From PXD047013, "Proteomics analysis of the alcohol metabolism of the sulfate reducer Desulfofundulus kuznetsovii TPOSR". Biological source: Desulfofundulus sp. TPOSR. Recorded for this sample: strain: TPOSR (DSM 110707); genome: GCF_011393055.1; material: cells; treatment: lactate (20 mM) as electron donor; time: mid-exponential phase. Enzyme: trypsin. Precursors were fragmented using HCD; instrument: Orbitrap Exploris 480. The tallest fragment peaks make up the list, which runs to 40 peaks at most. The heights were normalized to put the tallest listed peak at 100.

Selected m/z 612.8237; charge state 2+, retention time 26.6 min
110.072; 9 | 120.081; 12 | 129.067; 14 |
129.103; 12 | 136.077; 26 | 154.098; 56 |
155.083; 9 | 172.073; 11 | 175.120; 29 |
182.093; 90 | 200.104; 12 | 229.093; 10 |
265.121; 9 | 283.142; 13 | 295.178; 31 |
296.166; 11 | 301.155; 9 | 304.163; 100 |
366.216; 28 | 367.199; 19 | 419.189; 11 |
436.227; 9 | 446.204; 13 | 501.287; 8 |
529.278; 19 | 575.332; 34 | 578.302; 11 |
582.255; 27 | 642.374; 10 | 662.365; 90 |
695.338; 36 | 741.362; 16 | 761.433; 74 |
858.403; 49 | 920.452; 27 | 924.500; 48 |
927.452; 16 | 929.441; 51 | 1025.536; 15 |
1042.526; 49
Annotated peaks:
175.120  y1 +R
575.332  y5
662.365  y6 +S
761.433  y7 +V
924.500  y8 +Y
129.067  b2 +AG
200.104  b3 +A
301.155  b4 +T
182.093  b3-H2O
283.142  b4-H2O
446.204  b5-H2O
265.121  internal TY
120.081  immonium F
136.077  immonium Y
Proposed peptide: AGATYVSPFVGR
Confidence in the match: 0.99
Other possibilities: none in contention
Elemental formula: C56H85N15O16 | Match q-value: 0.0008 | Precursor neutral mass: 1223.633 Da | Specificity: one end was not made by the enzyme | Stretches of unproven order: A1-G2, P8-G11